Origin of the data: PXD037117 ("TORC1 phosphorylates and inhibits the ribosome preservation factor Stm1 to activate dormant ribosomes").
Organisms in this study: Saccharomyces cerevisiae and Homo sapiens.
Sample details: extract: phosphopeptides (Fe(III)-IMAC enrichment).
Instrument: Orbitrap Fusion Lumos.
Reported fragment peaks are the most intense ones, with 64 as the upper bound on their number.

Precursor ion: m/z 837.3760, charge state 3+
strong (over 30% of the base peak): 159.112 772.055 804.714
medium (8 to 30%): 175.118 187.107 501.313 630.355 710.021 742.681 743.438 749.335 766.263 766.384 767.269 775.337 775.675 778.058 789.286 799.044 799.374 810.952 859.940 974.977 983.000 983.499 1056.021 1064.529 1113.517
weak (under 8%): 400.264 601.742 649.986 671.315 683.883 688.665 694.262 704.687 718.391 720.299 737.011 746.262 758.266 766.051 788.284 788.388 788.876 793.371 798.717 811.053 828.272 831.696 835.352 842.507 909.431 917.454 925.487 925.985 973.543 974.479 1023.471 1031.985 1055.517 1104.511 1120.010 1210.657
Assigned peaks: y1 +R at 175.118 | y3 +PK at 400.264 | y4 +T at 501.313 | y5 +E at 630.355 | y6 +I at 743.438 | y7 +V at 842.507 | y8 +M at 973.543 | y17^2 at 1023.471 | y19^3 +YD at 775.337 | b2 +SV at 187.107 | b6 at 694.262 | b10^2 at 601.742 | y11-98 at 1210.657 | y12-98^2 at 683.883 | y15-98^2 at 859.940 | y16-98^2 at 917.454 | y17-98^2 at 974.479 | y18-98^2 at 1031.985 | y19-98^2 at 1113.517 | b10-98 at 1104.511 | b13-98^2 at 720.299 | b15-98^2 at 835.352 | a2 at 159.112 | precursor-98^3 at 804.714 | precursor-17^3 at 831.696 | y19^3 iso1 at 775.675 | y17-98^2 iso1 at 974.977
Likeliest peptide: SVYDNDGKS[Phospho]RPAS[Phospho]MVIETPKR (confident)
Calculated monoisotopic mass: 2509.1074 Da
Precursor mass error: -0.5 ppm
Matched intensity: 48%
Bonds covered: 11 of 20